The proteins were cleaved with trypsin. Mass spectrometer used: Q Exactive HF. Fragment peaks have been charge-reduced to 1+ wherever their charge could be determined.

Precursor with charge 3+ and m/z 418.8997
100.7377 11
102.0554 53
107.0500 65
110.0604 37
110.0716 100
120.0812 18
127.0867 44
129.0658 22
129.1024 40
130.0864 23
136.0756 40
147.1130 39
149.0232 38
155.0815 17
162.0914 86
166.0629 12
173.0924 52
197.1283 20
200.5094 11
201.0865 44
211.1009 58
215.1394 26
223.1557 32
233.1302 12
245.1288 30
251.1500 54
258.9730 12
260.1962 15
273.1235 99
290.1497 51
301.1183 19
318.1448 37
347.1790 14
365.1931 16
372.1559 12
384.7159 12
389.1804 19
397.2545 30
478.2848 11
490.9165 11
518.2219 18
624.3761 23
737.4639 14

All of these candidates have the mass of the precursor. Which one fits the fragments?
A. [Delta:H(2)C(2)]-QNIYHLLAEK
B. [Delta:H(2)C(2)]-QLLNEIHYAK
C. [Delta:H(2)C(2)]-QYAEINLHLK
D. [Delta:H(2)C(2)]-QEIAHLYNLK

[Delta:H(2)C(2)]-QYAEINLHLK, listed as C. Tally of matched b and y ions: 2 for A, 2 for B, 9 for C and 3 for D.

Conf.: fairly confident
Fragment ions:
mz,ion
102.0554,Imm-E
110.0716,Imm-H
127.0867,a_1
129.1024,y_1-H2O
130.0864,y_1-NH3
136.0756,Imm-Y
147.1130,y_1
155.0815,b_1
260.1962,y_2
290.1497,a_2
301.1183,b_2-NH3
318.1448,b_2
365.1931,int(NLH)
372.1559,b_3-NH3
389.1804,b_3
397.2545,y_3
518.2219,b_4
624.3761,y_5
737.4639,y_6